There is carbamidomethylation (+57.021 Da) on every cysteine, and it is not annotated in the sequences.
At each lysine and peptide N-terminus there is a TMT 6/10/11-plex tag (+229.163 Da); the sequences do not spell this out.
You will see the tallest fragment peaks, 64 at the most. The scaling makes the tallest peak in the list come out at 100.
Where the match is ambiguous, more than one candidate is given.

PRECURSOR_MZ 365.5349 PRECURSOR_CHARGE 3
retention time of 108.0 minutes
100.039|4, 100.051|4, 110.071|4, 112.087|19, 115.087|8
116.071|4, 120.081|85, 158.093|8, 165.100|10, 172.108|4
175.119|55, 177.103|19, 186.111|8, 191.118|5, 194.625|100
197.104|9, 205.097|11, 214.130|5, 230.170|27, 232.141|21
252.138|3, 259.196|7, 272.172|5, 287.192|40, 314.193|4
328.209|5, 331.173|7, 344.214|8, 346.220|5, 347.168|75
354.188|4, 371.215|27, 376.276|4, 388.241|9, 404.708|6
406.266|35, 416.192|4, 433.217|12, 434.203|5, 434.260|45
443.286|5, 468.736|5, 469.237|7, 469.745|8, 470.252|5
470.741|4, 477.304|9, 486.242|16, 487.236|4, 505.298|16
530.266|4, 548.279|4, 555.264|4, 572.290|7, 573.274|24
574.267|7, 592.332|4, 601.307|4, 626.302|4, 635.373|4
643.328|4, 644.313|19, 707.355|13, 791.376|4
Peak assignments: 194.625 -> y(3)²⁺, 120.081 -> imm F, 175.119 -> y(1), 434.260 -> b(2), 287.192 -> b(1), 406.266 -> a(2), 230.170 -> intact tag, 371.215 -> y(3)-NH3, 573.274 -> y(5)-NH3, 644.313 -> y(6)-NH3, 112.087 -> imm R-NH3, 505.298 -> b(3), 486.242 -> y(4)-NH3, 707.355 -> b(5), 477.304 -> a(3), 388.241 -> y(3), 186.111 -> y(3)-NH3²⁺, 158.093 -> y(1)-NH3, 331.173 -> y(6)²⁺, 259.196 -> a(1), 572.290 -> y(5)-H2O, 404.708 -> y(7)²⁺, 214.130 -> int(GR), 643.328 -> y(6)-H2O, 791.376 -> y(7)-NH3, 314.193 -> y(2)-NH3, 592.332 -> b(4), 416.192 -> int(SDGR), 252.138 -> y(4)²⁺
Call: GFASDGRR
Confidence in the match: almost certain
Mods: only the fixed ones
Elemental formula: C43[13C]4H76N15[15N]O14
Cleavages seen: 6 of 7
Protein match: Gem-associated protein 7 (Gemin7, Q9CWY4)
Measured neutral mass: 1093.583 Da

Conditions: Organism: Mus musculus. Conditions of this sample: strain: C3H/10T1/2; material: cell lysate; extract: 4xS1m aptamer RNA pulldown, RNase A eluate. Proteolysis: trypsin. Run on LTQ Orbitrap Elite, fragmented with HCD.